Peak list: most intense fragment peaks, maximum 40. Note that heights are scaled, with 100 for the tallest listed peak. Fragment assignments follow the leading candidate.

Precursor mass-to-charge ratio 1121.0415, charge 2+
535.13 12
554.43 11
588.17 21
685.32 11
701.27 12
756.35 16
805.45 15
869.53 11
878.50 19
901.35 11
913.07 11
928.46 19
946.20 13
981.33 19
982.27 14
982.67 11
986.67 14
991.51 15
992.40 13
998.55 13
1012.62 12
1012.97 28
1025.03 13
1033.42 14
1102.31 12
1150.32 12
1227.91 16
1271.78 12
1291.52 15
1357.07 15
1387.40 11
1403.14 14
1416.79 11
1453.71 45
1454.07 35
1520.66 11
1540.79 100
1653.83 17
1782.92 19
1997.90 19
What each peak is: y9+ at 986.67, y13+ at 1453.71, y14+ at 1540.79, y15+ at 1653.83, y16+ at 1782.92, y18++ at 1012.97, b5+ at 588.17, b6+ at 701.27, b18+ at 1997.90
Leading candidate: ESNQEISPELQDLNELASPK [probable]
Calculated monoisotopic mass: 2240.0808 Da
Precursor error: -5.5 ppm
Backbone bonds with an ion: 7 of 19
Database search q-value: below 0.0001
Species: Prymnesium parvum
Measured neutral mass: 2240.068 Da

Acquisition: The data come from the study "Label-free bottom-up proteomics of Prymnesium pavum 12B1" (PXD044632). Taxonomy: Prymnesium parvum. Digested with trypsin. For these measurements the instrument was Orbitrap Fusion and fragmentation was done by CID. Fragments were measured at unit resolution, so match them within 0.5 m/z.